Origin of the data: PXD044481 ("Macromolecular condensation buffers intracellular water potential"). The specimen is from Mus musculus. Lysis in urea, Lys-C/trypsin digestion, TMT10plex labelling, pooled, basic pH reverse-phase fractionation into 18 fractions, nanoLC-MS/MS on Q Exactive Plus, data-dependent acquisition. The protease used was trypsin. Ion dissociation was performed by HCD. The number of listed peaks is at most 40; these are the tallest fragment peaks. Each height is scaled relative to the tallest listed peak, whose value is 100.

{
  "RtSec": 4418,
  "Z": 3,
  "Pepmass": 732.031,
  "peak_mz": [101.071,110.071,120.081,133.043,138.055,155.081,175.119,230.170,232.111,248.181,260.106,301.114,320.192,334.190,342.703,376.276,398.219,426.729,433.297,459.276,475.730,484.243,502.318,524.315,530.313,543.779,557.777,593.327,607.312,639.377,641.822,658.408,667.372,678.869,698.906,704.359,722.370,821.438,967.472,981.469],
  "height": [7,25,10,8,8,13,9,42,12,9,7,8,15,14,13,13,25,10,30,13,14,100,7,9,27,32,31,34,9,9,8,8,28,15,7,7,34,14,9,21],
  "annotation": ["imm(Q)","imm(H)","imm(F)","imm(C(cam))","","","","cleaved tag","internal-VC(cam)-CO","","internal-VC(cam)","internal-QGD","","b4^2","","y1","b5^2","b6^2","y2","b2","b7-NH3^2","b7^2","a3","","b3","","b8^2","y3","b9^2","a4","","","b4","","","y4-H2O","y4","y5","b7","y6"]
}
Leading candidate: (tmt)-TQAHQGDFVC(cam)VEC(cam)GK(tmt), very strong, 99%
PTMs: a TMT 6/10/11-plex tag on the N-terminus, carbamidomethylation on C10, carbamidomethylation on C13 and a TMT 6/10/11-plex tag on K15 | Molecular formula: C87[13C]8H150N24[15N]2O29S2 | Calculated monoisotopic mass: 2193.0713 Da | Observed mass: 2193.071 Da